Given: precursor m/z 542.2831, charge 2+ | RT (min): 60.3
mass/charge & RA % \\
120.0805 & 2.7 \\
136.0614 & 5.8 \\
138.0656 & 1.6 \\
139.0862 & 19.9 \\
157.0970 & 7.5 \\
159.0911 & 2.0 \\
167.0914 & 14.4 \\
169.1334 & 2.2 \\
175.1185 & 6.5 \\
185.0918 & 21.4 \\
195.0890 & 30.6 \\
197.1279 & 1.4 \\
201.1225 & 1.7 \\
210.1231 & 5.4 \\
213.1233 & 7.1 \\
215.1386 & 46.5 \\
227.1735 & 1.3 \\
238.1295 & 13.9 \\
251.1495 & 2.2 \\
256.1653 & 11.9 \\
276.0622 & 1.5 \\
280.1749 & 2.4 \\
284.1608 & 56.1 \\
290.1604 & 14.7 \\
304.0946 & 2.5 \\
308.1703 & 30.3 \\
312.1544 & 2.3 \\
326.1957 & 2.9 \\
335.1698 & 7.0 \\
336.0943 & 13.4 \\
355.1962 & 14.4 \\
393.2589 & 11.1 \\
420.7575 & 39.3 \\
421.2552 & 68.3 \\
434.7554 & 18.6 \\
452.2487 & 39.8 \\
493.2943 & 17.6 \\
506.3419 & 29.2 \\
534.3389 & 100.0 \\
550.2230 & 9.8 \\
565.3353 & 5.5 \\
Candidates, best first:
1) HGLLLPAS(ph)PV - 99%
Modifications: phosphorylation on S8; Molecular formula: C47H79N12O15P; Calculated mass: 1082.5525 Da; Error: -0.8 ppm; Share of listed intensity explained: 76%; Bond coverage: 5 of 9; Taxon: Homo sapiens
Assigned peaks: 167.09 a2+, 195.09 b2+, 197.13 y2-H2O+, 215.14 y2+, 227.17 LL internal, 280.17 a3+, 284.16 y3-H3PO4+, 290.16 b3-H2O+, 308.17 b3+, 336.09 PAS(ph) internal, 355.20 y4-H3PO4+, 393.26 a4+, 421.26 b4+, 434.76 b9-H3PO4++, 452.25 y5-H3PO4+, 493.29 p-H3PO4++, 506.34 a5+, 534.34 b5+, 550.22 y5+, 565.34 y6-H3PO4+

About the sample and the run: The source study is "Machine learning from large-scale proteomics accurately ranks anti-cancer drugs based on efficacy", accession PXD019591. Sample: Homo sapiens. Digestion protease: trypsin. Instrument = Q Exactive Plus.